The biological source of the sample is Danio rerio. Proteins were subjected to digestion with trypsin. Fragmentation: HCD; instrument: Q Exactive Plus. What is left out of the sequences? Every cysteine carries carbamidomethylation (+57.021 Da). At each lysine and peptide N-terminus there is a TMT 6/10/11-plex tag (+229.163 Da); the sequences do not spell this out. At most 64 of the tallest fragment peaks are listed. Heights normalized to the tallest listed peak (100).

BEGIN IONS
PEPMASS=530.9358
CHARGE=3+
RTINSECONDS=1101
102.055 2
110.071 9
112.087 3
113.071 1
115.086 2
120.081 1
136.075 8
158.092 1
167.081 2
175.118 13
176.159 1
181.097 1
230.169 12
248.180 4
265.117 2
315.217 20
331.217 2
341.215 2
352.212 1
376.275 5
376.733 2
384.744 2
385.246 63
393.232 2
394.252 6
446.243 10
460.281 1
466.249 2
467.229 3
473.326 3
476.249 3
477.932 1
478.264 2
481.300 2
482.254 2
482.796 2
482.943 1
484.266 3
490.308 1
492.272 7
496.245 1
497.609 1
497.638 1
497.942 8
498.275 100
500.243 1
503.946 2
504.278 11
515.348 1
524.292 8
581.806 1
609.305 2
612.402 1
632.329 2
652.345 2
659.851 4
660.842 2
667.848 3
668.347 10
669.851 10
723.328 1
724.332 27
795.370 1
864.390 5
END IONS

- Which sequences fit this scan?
  TDYDAS[+79.9663]PKR (0.99)

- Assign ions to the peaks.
  175.118 = y1 +R, 315.217 = y3++ +PK, 331.217 = b1 +T, 446.243 = b2 +D, 609.305 = b3 +Y, 724.332 = b4 +D, 795.370 = b5 +A, 158.092 = y1-NH3, 515.348 = y2-NH3, 612.402 = y3-NH3, 385.246 = y5-H3PO4++, 524.292 = y7-H3PO4++, 581.806 = y8-H3PO4++, 864.390 = b6-H3PO4, 659.851 = b8-H3PO4++, 498.275 = p-H3PO4+++, 112.087 = immonium R-NH3, 136.075 = immonium Y, 230.169 = intact tag

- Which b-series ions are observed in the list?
  b1, b2, b3, b4 and b5.

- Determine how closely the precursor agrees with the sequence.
  Calculated m/z 530.9358 implies an error of 0.0 ppm.

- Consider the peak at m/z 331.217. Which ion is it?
  The m/z 331.217 peak is b1, meaning the first residue (T), charge 1+.